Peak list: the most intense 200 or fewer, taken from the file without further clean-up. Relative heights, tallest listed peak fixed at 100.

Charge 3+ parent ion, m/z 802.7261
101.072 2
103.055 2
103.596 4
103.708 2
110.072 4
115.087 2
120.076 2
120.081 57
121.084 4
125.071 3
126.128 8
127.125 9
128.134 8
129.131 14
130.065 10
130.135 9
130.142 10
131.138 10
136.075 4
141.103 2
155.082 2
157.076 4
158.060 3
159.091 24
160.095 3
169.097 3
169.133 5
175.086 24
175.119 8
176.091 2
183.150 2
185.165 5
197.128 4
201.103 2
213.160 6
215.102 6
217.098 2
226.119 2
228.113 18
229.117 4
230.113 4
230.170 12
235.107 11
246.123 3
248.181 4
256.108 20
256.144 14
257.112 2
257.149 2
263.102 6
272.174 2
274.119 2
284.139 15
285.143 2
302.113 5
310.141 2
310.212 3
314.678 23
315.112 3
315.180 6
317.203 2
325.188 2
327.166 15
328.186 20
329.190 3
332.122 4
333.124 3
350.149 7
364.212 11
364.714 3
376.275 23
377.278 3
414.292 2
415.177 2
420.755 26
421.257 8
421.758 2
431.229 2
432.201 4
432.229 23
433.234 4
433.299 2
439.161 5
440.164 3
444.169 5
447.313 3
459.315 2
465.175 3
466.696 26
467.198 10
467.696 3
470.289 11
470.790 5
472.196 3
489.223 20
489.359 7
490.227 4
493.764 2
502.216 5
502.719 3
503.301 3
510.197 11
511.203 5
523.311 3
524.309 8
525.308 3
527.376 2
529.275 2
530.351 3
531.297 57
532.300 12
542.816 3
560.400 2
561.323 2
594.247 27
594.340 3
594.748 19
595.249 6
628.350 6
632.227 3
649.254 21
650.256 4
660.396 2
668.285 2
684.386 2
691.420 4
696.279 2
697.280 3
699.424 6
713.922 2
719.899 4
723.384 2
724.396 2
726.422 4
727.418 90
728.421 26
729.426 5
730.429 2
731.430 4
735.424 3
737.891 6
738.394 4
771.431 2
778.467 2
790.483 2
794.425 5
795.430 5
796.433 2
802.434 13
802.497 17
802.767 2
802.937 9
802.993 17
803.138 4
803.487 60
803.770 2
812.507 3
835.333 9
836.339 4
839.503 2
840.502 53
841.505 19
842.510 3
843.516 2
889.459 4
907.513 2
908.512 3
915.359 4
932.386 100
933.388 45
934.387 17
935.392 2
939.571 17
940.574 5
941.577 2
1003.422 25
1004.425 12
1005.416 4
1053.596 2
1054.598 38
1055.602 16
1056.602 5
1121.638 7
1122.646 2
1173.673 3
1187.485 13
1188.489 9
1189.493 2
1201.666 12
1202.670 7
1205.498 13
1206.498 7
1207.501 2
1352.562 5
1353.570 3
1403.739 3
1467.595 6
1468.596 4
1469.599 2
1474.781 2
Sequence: (+229.16)-SDVPVLVDFW(+15.99)APWC(+57.02)GPC(+57.02)R - highly likely, 90%
PTMs: a TMT 6/10/11-plex tag on the N-terminus, oxidation on W10, carbamidomethylation on C14 and carbamidomethylation on C17
Theoretical neutral mass: 2405.1499 Da
Matched intensity: 64%
Protein match: Thioredoxin (trxA, A0A6P1ZII2)
Precursor neutral mass: 2405.156 Da
Order taken from the database: P16-C17
Annotated peaks: 932.386 y7, 727.418 b5, 120.081 immonium F, 531.297 b3, 840.502 b6, 933.388 y7 isotope, 1054.598 b8, 728.421 b5 isotope, 466.696 y7++, 1003.422 y8, 159.091 immonium W, 432.229 b2, 649.254 y5, 489.223 y4, 328.186 internal LVD, 841.505 b6 isotope, 939.571 b7, 934.387 y7 2nd isotope, 1055.602 b8 isotope, 284.139 internal PW, 129.131 reporter, 256.144 internal PW-CO, 1205.498 y9, 230.170 tag ion, 1004.425 y8 isotope, 532.300 b3 isotope, 1201.666 b9, 235.107 internal DF-CO, 130.142 reporter, 131.138 reporter, 467.198 y7++ isotope, 130.135 reporter, 835.333 y6, 127.125 reporter, 524.309 internal PVLVD, 126.128 reporter, 175.119 y1, 128.134 reporter, 350.149 internal FW(+15.99), 1206.498 y9 isotope, 1202.670 b9 isotope, 263.102 internal DF, 628.350 b4, 1467.595 y11, 215.102 internal DV, 213.160 internal VL, 699.424 a5, 444.169 internal PWC(+57.02), 940.574 b7 isotope, 729.426 b5 2nd isotope, 502.216 y8++, 185.165 internal VL-CO, 1056.602 b8 2nd isotope, 1352.562 y10, 169.133 internal VP-CO, 121.084 immonium F isotope, 1468.596 y11 isotope, 490.227 y4 isotope, 432.201 y3, 197.128 internal VP, 836.339 y6 isotope, 650.256 y5 isotope, 915.359 y7-NH3, 433.234 b2 isotope, 310.212 internal PVL, 472.196 y4-NH3, 1353.570 y10 isotope, 246.123 internal W(+15.99)A-CO, 632.227 y5-NH3, 842.510 b6 2nd isotope, 812.507 a6, 503.301 a3, 169.097 internal AP, 525.308 internal PVLVD isotope, 329.190 internal LVD isotope, 467.696 y7++ 2nd isotope, 315.112 internal C(+57.02)GP, 465.175 internal DFW(+15.99), 1173.673 a9, 502.719 y8++ isotope, 160.095 immonium W isotope, 1403.739 b10, 730.429 b5 3rd isotope, 843.516 b6 3rd isotope, 1474.781 b11, 1207.501 y9 2nd isotope, 935.392 y7 3rd isotope, 257.149 internal PW-CO isotope, 155.082 internal GP, 285.143 internal PW isotope, 941.577 b7 2nd isotope, 1469.599 y11 2nd isotope, 317.203 b1, 415.177 y3-NH3, 274.119 internal W(+15.99)A, 141.103 internal AP-CO

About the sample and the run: Source organism: Oceanidesulfovibrio marinus. Sample details: run type: fraction series; strain: CS1; material: cells. The protein sample was treated with trypsin for digestion. Measured on Q Exactive Plus (HCD).